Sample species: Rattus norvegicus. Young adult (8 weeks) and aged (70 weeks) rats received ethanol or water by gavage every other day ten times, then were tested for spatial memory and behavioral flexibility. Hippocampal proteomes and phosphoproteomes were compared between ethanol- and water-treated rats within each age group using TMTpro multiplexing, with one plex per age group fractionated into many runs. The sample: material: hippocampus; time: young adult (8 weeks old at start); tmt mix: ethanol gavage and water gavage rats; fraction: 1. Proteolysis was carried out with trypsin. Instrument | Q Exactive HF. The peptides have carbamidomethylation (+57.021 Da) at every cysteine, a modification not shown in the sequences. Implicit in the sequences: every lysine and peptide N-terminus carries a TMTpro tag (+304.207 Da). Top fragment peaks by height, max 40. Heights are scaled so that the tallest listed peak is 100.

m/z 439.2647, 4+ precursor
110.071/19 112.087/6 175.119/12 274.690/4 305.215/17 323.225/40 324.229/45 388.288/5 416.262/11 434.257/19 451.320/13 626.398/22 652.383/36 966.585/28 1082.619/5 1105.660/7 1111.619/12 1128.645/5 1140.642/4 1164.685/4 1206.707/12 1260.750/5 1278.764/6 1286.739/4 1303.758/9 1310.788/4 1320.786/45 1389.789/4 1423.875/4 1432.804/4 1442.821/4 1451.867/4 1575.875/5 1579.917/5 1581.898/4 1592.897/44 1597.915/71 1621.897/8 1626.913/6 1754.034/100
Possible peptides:
1. EPTRPSRPILQR (99%)
Modified residues: only the fixed ones
Precursor mass error: +0.8 ppm
Intensity explained: 60%
Bonds covered: 6 of 11
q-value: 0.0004
Protein: ubiquitinyl hydrolase 1 (Otud7b, A0A0G2K5N0)
Protein positions: 97-108
Species: Rattus norvegicus
Order not fixed by the main ion series: P2-R4, P5-R7, P8-I9
Fragment ions:
175.119: y1+
416.262: y3+
626.398: y5+
966.585: y8+
1320.786: y11+
434.257: b1+
1128.645: b7+
1451.867: b10+
1579.917: b11+
1105.660: y9-NH3+
1206.707: y10-NH3+
1303.758: y11-NH3+
652.383: y11-NH3++
1111.619: b7-NH3+
1423.875: a10+
1754.034: parent+
324.229: int. PIL
112.087: Imm-R-NH3
305.215: tag ion